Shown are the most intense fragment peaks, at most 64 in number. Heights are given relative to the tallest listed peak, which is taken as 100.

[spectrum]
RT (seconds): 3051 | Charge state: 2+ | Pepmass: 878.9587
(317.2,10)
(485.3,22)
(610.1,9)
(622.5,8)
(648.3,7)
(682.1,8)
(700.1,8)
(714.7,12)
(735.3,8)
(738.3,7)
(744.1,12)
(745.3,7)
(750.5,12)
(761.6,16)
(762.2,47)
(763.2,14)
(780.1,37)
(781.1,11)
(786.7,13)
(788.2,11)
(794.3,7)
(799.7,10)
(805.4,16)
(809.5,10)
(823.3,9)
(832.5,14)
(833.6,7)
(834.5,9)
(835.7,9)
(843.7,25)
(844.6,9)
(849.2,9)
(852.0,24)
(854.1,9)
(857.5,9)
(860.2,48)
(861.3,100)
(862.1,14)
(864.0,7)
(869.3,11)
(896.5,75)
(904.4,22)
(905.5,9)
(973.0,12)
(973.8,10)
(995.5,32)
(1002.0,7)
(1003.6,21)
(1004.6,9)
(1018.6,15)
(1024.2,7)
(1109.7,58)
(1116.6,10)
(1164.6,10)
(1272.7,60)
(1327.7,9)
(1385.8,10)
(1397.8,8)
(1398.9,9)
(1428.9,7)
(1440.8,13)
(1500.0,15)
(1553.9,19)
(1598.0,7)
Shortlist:
1. [Carbamidomethyl]-LSNLYNVSTDYLLGK: 80%
Neutral mass: 1755.903 Da
What each peak is:
y(3): 317.2
y(7): 809.5
y(8): 896.5
y(9): 995.5
y(10): 1109.7
y(11): 1272.7
y(12): 1385.8
y(13): 1500.0
y(13)++: 750.5
y(14)++: 794.3
b(4): 485.3
b(5): 648.3
b(6): 762.2
b(7): 861.3
b(10): 1164.6
b(11): 1327.7
b(12): 1440.8
b(13): 1553.9
b(6) M+1: 763.2

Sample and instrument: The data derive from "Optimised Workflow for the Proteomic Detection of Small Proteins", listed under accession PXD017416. The sample under study is from Bacillus subtilis subsp. subtilis str. 168. Sample details: strain: 168 trp+; material: cells (intracellular proteins); extract: Lys-C digest; method: LTQ Orbitrap Elite, CID. Peptide fragmentation: CID. Fragments were measured at unit resolution, so match them within 0.5 m/z.